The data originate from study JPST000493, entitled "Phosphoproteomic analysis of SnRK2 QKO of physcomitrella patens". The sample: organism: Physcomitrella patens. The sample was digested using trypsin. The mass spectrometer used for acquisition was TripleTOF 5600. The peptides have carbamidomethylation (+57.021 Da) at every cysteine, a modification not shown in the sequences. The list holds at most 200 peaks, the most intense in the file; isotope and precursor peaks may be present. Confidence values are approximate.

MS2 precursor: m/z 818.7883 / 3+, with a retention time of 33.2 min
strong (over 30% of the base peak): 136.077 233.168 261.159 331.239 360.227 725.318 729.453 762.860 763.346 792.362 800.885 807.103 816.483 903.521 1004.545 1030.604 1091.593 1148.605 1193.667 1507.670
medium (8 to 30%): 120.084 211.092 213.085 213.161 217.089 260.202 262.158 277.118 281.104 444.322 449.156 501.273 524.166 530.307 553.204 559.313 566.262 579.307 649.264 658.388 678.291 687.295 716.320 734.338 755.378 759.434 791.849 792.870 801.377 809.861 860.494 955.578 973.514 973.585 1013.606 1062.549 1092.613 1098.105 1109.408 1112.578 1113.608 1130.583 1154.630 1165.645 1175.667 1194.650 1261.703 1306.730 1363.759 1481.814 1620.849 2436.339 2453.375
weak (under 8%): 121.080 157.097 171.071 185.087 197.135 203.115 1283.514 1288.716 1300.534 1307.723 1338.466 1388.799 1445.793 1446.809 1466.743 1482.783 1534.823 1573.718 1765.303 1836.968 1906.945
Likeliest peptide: FLVLGGATTIGYLGSTSSGDLLAIK, very strong, 99%
Molecular formula: C112H184N26O35 | Calculated monoisotopic mass: 2453.3417 Da | Error: +0.5 ppm | Matched intensity: 47% | Cleavages seen: 17 of 24 | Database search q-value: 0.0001 | Precursor neutral mass: 2453.343 Da | Stretches of unproven order: F1-L2, L4-A7, G19-L21, I24-K25
Fragment annotation:
imm Y: 136.077
LV internal: 213.161
a2: 233.168
y2: 260.202
b2: 261.159
y3: 331.239
b3: 360.227
y4: 444.322
b7: 658.388
y7: 729.453
b8: 759.434
y8: 816.483
b9: 860.494
y9: 903.521
b10-H2O: 955.578
b10: 973.585
y10: 1004.545
b11: 1030.604
y11: 1091.593
y12-H2O: 1130.583
y12: 1148.605
b12-H2O: 1175.667
b12: 1193.667
y13: 1261.703
b13-H2O: 1288.716
b13: 1306.730
b13 iso1: 1307.723
b14: 1363.759
y15: 1481.814
b17-H2O: 1620.849